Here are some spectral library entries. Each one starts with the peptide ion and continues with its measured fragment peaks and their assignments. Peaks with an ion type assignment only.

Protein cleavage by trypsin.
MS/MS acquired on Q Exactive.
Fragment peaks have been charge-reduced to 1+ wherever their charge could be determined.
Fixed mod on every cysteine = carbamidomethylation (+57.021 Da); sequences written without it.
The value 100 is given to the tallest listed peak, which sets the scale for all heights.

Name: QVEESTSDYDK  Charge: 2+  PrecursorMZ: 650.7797
101.07 12 a1
102.05 54 immonium E
129.10 39 y1-H2O
130.09 35 y1-NH3
136.08 31 immonium Y
147.11 48 y1
161.09 5 internal-ST-CO
171.08 10 internal-ST-H2O
189.09 9 internal-ST
200.14 100 a2
203.07 5 internal-SD
210.12 40 b2-H2O
211.11 41 b2-NH3
228.13 21 b2
231.10 5 internal-EE-CO
241.08 33 internal-EE-H2O
244.13 11 y2-H2O
251.10 6 internal-DY-CO
259.09 27 internal-EE
262.14 53 y2
279.10 8 internal-DY
300.12 5 internal-EST-H2O
304.11 7 internal-TSD
318.13 11 internal-EST
339.17 19 b3-H2O
340.15 16 b3-NH3
357.18 6 b3
391.14 9 internal-STSD
425.20 60 y3
468.21 11 b4-H2O
481.16 7 internal-SDYD
540.23 27 y4
627.26 40 y5
728.31 29 y6
815.34 64 y7
858.34 25 b8-H2O
926.37 11 y8-H2O
944.38 26 y8
1055.41 14 y9-H2O
1073.42 46 y9
1136.42 10 b10-H2O
Conf.: firm, 99%

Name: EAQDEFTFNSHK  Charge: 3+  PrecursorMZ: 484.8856
101.07 23 immonium Q
102.06 13 a1
110.07 19 immonium H
120.08 100 immonium F
129.10 21 y1-H2O
130.09 13 y1-NH3
147.11 20 y1
173.09 11 a2
183.08 31 b2-H2O
200.10 10 internal-AQ
202.08 11 internal-NS
217.08 13 internal-DE-CO
221.13 10 internal-FT-CO
225.10 7 internal-SH
227.07 9 internal-DE-H2O
231.11 10 internal-FT-H2O
244.09 6 internal-QD
245.08 13 internal-DE
249.12 10 internal-FT
266.16 7 y2-H2O
284.17 11 y2
311.13 12 b3-H2O
316.66 4 y5^2
371.20 3 y3
426.16 4 b4-H2O
467.23 4 y4-H2O
468.21 6 y4-NH3
632.31 31 y5
733.36 39 y6
880.43 7 y7
1235.53 8 y10-NH3
Conf.: firm, 99%